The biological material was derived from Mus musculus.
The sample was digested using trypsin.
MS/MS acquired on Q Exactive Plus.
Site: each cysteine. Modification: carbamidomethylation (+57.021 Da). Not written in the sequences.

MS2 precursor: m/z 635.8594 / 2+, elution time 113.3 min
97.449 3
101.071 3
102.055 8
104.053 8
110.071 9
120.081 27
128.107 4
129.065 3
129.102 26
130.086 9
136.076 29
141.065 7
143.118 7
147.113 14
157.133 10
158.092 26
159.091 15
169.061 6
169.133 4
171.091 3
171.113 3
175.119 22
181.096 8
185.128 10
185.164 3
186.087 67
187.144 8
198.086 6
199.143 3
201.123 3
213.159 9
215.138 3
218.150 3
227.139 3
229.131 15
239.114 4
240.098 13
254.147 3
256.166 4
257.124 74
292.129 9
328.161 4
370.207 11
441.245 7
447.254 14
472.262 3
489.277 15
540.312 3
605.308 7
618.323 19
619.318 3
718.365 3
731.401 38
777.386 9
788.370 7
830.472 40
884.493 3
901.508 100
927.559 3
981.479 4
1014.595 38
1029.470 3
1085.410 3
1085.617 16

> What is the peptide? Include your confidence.
NAAIAVLENTVR
Estimated confidence: almost certain, 99%

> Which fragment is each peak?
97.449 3 unassigned
101.071 3 unassigned
102.055 8 E immonium
104.053 8 unassigned
110.071 9 unassigned
120.081 27 unassigned
128.107 4 unassigned
129.065 3 unassigned
129.102 26 unassigned
130.086 9 unassigned
136.076 29 unassigned
141.065 7 unassigned
143.118 7 int AV-CO
147.113 14 unassigned
157.133 10 int AI-CO
158.092 26 a(2)
159.091 15 unassigned
169.061 6 b(2)-NH3
169.133 4 unassigned
171.091 3 unassigned
171.113 3 int AV
175.119 22 y(1)
181.096 8 unassigned
185.128 10 int AI
185.164 3 int VL-CO
186.087 67 b(2)
187.144 8 unassigned
198.086 6 unassigned
199.143 3 unassigned
201.123 3 int TV
213.159 9 int VL
215.138 3 unassigned
218.150 3 unassigned
227.139 3 unassigned
229.131 15 a(3)
239.114 4 b(3)-H2O
240.098 13 b(3)-NH3
254.147 3 unassigned
256.166 4 int AAI
257.124 74 b(3)
292.129 9 unassigned
328.161 4 unassigned
370.207 11 b(4)
441.245 7 b(5)
447.254 14 unassigned
472.262 3 unassigned
489.277 15 y(4)
540.312 3 b(6)
605.308 7 unassigned
618.323 19 y(5)
619.318 3 unassigned
718.365 3 unassigned
731.401 38 y(6)
777.386 9 unassigned
788.370 7 unassigned
830.472 40 y(7)
884.493 3 unassigned
901.508 100 y(8)
927.559 3 unassigned
981.479 4 unassigned
1014.595 38 y(9)
1029.470 3 unassigned
1085.410 3 unassigned
1085.617 16 unassigned

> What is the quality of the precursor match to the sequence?
The computed m/z is 635.8593; the error is therefore +0.1 ppm.

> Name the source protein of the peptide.
Coiled-coil domain-containing protein 92 (Ccdc92, Q8VDN4), residues 96 to 107.

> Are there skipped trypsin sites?
No site was missed.